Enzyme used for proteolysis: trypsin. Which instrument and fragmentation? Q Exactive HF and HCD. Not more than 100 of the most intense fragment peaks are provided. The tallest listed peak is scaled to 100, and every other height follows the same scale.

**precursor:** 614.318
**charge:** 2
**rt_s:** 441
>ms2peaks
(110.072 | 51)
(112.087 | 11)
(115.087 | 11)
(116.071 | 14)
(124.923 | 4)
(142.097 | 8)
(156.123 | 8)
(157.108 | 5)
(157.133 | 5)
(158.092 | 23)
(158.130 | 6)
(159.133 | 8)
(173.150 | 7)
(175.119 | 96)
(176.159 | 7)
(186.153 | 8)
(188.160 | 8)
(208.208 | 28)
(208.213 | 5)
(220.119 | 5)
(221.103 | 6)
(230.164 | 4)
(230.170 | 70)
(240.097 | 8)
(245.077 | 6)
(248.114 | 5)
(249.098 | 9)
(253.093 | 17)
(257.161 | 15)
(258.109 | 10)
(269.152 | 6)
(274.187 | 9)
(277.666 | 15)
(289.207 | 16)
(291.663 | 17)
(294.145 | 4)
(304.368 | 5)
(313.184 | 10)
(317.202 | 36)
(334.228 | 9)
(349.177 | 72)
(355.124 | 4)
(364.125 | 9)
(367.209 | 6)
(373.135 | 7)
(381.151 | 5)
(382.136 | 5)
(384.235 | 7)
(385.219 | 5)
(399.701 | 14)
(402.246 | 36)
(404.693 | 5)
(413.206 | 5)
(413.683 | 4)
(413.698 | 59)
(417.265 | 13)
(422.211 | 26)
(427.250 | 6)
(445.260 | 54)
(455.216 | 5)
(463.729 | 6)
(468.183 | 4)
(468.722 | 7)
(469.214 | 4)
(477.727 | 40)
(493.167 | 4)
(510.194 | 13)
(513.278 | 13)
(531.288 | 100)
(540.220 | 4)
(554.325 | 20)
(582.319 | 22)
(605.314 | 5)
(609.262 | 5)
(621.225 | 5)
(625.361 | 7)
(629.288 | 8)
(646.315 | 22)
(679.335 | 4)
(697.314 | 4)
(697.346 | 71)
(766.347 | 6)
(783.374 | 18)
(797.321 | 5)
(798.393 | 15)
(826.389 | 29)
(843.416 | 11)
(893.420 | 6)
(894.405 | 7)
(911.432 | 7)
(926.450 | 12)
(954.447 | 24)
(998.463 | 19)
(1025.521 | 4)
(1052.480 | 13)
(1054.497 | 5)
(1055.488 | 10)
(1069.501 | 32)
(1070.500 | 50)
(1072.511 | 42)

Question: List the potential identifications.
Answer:
  (tmt)-SQHDEQVR (0.99)

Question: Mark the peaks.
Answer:
ion	m/z
immonium H	110.072
immonium R-NH3	112.087
y1-H2O	157.108
y1-NH3	158.092
y1	175.119
cleaved tag	230.170
EQ-H2O internal	240.097
DE internal	245.077
HD internal	253.093
y2-NH3	257.161
EQ internal	258.109
y2	274.187
a1	289.207
b1	317.202
b4^2	349.177
DEQ-H2O internal	355.124
HDE-H2O internal	364.125
DEQ internal	373.135
QHD internal	381.151
HDE internal	382.136
y3-H2O	384.235
y3-NH3	385.219
y3	402.246
b5-H2O^2	404.693
b5^2	413.698
a2	417.265
b2-H2O	427.250
b2	445.260
b6-H2O^2	468.722
b6-NH3^2	469.214
b6^2	477.727
QHDE internal	510.194
y4-H2O	513.278
y4	531.288
a3	554.325
b3	582.319
p-H2O^2	605.314
y5-NH3	629.288
y5	646.315
b4-H2O	679.335
b4	697.346
y6-NH3	766.347
y6	783.374
a5	798.393
b5	826.389
y7-H2O	893.420
y7-NH3	894.405
y7	911.432
a6	926.450
b6	954.447